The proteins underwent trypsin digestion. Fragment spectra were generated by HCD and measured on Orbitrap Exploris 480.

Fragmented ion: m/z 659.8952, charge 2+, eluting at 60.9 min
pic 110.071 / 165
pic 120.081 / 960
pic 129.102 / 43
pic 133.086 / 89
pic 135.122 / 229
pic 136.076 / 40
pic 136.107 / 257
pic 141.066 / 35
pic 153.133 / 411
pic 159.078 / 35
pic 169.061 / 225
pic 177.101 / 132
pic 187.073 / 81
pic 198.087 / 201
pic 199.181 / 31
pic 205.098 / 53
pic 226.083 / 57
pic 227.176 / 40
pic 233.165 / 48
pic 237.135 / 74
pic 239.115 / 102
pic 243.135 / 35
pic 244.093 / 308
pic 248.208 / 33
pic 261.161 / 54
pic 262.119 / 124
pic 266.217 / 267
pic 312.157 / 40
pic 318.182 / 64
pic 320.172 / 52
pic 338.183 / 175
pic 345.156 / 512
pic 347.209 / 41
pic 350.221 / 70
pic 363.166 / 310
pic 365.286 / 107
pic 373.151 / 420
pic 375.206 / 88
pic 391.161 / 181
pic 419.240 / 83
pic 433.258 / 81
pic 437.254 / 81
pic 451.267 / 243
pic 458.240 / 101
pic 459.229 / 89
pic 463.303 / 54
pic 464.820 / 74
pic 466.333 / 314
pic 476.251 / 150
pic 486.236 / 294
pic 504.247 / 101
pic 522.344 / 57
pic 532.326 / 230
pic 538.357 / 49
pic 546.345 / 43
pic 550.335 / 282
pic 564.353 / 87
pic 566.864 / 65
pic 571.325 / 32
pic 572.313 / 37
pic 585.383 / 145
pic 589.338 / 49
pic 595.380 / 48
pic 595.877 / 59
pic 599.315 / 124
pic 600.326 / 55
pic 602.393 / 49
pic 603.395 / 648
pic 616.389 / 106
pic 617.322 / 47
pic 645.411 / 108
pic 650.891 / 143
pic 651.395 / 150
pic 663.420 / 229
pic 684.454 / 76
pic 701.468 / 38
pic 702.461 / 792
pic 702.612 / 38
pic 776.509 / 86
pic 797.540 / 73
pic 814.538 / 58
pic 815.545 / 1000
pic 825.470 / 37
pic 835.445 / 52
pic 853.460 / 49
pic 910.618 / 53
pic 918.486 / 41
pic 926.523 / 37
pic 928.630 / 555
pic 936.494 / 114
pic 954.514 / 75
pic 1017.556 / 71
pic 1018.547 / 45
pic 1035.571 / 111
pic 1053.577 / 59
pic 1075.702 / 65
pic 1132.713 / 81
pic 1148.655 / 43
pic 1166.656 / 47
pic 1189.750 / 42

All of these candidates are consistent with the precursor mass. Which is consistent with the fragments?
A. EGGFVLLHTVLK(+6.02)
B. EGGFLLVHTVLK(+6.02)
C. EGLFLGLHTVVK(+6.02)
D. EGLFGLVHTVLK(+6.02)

EGGFLLVHTVLK(+6.02), labeled B. Number of matched b and y ions: 20 for A, 24 for B, 9 for C and 18 for D.

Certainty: secure
Assignments: 815.545 [y7]; 120.081 [imm(F)]; 702.461 [y6]; 603.395 [y5]; 928.630 [y8]; 373.151 [b4-H2O]; 153.133 [y1]; 466.333 [y4]; 363.166 [a4]; 244.093 [b3]; 486.236 [b5-H2O]; 266.217 [y2]; 136.107 [y1-NH3]; 451.267 [int(LVHT)]; 135.122 [y1-H2O]; 169.061 [b2-H2O]; 391.161 [b4]; 338.183 [int(VHT)]; 110.071 [imm(H)]; 476.251 [a5]; 651.395 [p-H2O++ M+1]; 585.383 [y5-H2O]; 650.891 [p-H2O++]; 177.101 [int(GF-CO)]; 262.119 [int(GGF)]; 599.315 [b6-H2O]; 936.494 [b9-H2O]; 1035.571 [b10-H2O]; 365.286 [y3]; 239.115 [int(HT)]; 504.247 [b5]; 375.206 [int(GGFL)]; 1132.713 [y10]; 437.254 [int(VHTV)]; 187.073 [b2]; 684.454 [y6-H2O]; 954.514 [b9]; 237.135 [int(VH)]; 464.820 [y8++]; 797.540 [y7-H2O]; 350.221 [int(LVH)]; 1075.702 [y9]; 566.864 [y10++]; 318.182 [int(GFL)]; 595.877 [y11++ M+1]; 1053.577 [b10]; 226.083 [b3-H2O]; 463.303 [int(LLVH)]; 261.161 [int(FL)]; 205.098 [int(GF)]; 910.618 [y8-H2O]; 320.172 [int(VHT-H2O)]; 835.445 [b8-H2O]; 589.338 [a6]; 538.357 [y9++]; 853.460 [b8]; 233.165 [int(FL-CO)]; 595.380 [y11++]; 1166.656 [b11]; 617.322 [b6]; 1148.655 [b11-H2O]; 1189.750 [y11]; 227.176 [int(LL)]; 159.078 [a2]; 248.208 [y2-H2O]; 199.181 [int(LL-CO)]